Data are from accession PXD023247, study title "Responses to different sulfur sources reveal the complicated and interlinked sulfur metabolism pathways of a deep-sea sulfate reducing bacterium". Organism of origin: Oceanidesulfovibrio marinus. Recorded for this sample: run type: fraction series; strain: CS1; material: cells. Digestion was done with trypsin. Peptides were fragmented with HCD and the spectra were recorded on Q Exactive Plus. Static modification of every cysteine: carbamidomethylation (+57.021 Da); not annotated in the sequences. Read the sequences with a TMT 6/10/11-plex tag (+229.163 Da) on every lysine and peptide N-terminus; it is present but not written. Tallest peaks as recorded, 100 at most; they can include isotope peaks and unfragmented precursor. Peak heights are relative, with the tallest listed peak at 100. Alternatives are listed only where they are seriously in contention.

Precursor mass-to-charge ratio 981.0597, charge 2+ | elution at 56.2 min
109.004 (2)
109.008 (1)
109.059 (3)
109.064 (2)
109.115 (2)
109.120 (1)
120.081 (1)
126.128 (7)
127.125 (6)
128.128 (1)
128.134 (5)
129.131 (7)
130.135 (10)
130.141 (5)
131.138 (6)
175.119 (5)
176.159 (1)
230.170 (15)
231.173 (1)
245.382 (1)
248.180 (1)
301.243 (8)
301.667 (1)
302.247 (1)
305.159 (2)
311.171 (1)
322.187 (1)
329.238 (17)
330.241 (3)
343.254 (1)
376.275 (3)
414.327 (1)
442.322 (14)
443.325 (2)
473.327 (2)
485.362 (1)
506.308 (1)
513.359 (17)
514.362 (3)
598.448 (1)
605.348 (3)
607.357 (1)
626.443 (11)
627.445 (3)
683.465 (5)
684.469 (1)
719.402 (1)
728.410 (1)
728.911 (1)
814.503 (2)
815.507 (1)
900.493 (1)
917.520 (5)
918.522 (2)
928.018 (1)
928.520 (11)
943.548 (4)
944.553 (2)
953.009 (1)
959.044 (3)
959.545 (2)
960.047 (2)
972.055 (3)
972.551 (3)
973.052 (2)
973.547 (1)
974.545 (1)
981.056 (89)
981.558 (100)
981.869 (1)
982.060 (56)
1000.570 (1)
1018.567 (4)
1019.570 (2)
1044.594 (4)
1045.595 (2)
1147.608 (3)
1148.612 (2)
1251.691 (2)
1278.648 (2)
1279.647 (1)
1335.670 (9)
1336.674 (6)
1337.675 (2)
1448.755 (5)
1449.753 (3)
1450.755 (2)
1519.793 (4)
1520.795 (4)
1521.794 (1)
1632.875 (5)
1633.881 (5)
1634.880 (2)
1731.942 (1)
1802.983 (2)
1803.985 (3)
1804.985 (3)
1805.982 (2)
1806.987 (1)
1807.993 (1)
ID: VLALGMETPVNTAIFR (firm)
Precursor mass error: +1.5 ppm; Intensity explained: 89%; Observed mass: 1960.105 Da; Order not shown by the fragments: P9-N11, A13-I14
Matched peaks: 120.081 -> imm F, 126.128 -> tag reporter, 127.125 -> tag reporter, 128.128 -> tag reporter, 128.134 -> tag reporter, 129.131 -> tag reporter, 130.135 -> tag reporter, 130.141 -> tag reporter, 131.138 -> tag reporter, 175.119 -> y1+, 230.170 -> whole tag, 231.173 -> whole tag isotope, 301.243 -> a1+, 302.247 -> a1+ isotope, 305.159 -> y2-NH3+, 311.171 -> internal PVN, 322.187 -> y2+, 329.238 -> b1+, 330.241 -> b1+ isotope, 414.327 -> a2+, 442.322 -> b2+, 443.325 -> b2+ isotope, 485.362 -> a3+, 506.308 -> y4+, 513.359 -> b3+, 514.362 -> b3+ isotope, 598.448 -> a4+, 607.357 -> y5+, 626.443 -> b4+, 627.445 -> b4+ isotope, 683.465 -> b5+, 684.469 -> b5+ isotope, 814.503 -> b6+, 815.507 -> b6+ isotope, 900.493 -> y8-NH3+, 917.520 -> y8+, 918.522 -> y8+ isotope, 943.548 -> b7+, 944.553 -> b7+ isotope, 972.055 -> precursor-H2O++, 972.551 -> precursor-H2O++ isotope, 973.052 -> precursor-H2O++ 2nd isotope, 973.547 -> precursor-H2O++ 3rd isotope, 981.056 -> precursor++, 981.558 -> precursor++ isotope, 982.060 -> precursor++ 2nd isotope, 1018.567 -> y9+, 1019.570 -> y9+ isotope, 1044.594 -> b8+, 1045.595 -> b8+ isotope, 1147.608 -> y10+, 1148.612 -> y10+ isotope, 1278.648 -> y11+, 1279.647 -> y11+ isotope, 1335.670 -> y12+, 1336.674 -> y12+ isotope, 1337.675 -> y12+ 2nd isotope, 1448.755 -> y13+, 1449.753 -> y13+ isotope, 1450.755 -> y13+ 2nd isotope, 1519.793 -> y14+, 1520.795 -> y14+ isotope, 1521.794 -> y14+ 2nd isotope, 1632.875 -> y15+, 1633.881 -> y15+ isotope, 1634.880 -> y15+ 2nd isotope